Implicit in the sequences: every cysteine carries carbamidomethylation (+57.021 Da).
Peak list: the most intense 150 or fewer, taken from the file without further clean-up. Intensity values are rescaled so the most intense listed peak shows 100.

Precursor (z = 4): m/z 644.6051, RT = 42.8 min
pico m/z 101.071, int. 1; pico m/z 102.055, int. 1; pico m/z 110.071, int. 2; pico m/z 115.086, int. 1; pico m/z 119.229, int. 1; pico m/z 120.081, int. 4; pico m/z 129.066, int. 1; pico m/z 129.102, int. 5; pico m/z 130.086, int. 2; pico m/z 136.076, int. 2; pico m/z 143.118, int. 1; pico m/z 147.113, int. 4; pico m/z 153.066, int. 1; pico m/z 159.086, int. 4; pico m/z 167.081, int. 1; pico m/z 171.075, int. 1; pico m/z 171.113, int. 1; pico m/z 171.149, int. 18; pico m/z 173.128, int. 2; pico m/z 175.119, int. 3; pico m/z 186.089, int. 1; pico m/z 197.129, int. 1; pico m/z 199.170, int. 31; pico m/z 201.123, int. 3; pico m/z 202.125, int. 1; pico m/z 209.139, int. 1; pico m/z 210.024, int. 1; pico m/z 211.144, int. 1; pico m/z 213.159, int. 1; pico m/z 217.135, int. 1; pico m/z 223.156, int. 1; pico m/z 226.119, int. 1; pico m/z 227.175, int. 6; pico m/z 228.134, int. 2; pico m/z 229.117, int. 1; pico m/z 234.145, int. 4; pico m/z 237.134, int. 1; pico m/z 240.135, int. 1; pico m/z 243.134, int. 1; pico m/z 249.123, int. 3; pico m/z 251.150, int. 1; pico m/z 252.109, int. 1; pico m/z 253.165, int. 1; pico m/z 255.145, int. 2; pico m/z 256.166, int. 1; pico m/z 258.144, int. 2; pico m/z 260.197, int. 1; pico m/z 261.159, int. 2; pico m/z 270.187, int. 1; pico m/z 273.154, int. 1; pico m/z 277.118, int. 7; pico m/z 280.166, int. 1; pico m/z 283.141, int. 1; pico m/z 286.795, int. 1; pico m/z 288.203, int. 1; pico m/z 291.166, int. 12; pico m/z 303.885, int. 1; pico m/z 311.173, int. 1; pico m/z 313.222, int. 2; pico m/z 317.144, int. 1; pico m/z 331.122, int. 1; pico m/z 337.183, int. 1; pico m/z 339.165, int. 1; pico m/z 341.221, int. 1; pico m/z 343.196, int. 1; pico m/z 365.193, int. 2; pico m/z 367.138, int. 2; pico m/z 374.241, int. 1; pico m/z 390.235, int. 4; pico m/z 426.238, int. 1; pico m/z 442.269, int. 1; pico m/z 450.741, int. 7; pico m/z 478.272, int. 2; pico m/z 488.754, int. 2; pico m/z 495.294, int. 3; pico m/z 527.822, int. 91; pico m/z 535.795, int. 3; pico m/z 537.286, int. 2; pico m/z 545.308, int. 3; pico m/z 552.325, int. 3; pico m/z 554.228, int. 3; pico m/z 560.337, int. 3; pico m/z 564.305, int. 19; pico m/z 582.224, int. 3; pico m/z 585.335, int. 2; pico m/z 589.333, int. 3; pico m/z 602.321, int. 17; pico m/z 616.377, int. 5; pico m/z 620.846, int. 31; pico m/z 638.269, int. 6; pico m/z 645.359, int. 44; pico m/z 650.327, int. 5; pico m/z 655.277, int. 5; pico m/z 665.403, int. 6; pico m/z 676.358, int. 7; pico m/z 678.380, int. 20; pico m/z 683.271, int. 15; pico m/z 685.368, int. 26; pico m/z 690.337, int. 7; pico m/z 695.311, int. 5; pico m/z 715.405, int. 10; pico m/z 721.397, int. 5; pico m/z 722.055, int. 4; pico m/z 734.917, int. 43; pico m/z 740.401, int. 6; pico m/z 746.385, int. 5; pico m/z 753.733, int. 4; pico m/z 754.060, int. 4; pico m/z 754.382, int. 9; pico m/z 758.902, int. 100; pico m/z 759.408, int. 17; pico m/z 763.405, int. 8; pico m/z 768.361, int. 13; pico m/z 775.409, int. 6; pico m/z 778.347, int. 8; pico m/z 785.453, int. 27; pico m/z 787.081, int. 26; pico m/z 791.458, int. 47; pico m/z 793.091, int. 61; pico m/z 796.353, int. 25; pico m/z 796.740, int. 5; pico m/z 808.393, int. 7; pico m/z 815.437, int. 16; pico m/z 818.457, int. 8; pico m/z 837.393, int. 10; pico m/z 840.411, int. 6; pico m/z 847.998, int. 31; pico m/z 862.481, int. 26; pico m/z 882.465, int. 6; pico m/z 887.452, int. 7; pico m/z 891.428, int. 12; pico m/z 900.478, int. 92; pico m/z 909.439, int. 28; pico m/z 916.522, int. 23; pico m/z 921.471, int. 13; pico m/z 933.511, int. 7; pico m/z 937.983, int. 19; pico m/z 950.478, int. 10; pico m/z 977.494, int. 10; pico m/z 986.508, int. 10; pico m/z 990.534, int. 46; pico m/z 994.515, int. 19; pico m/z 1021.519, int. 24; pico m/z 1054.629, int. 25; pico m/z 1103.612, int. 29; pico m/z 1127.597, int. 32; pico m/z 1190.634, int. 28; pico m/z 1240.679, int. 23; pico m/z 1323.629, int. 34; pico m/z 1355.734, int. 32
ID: VVTGGTDNHLILWDLRPQGLVGSK, very strong
Formula: C115H187N33O34 | Precursor mass error: -0.2 ppm | Explained intensity: 31% | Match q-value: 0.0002 | Measured neutral mass: 2574.391 Da
Annotated peaks: 527.822: y10 2+, 793.091: y22 3+, 791.458: y14 2+, 734.917: y13 2+, 1355.734: y12, 847.998: y15 2+, 785.453: y8, 1054.629: y10, 916.522: y16 2+, 678.380: y12 2+, 171.149: a2, 602.321: b12-NH3 2+, 291.166: y3, 740.401: y20 3+, 129.102: y1-H2O, 721.397: y19 3+, 147.113: y1, 234.145: y2, 390.235: y4, 560.337: y6, 495.294: internal PQGLV, 585.335: y11 2+, 130.086: y1-NH3, 365.193: internal NHL, 258.144: internal VTG, 110.071: H immonium, 367.138: internal DNH, 273.154: y3-H2O, 331.122: internal TDN, 317.144: internal TGGT, 283.141: internal PQG, 240.135: internal VTG-H2O, 101.071: Q immonium

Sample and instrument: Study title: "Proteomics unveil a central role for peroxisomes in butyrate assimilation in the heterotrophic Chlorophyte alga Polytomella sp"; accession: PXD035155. Sample species: Polytomella sp. SAG 198.80. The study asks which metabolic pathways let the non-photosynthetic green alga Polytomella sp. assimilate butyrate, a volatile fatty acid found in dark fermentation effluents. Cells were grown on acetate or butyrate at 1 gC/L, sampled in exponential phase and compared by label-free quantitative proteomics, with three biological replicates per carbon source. Experimental condition: strain: SAG 198.80; material: cells; medium: HBP medium with butyrate (1 gC/L); time: exponential growth phase. The enzyme used for digestion was trypsin. The measurements were made on Q Exactive HF.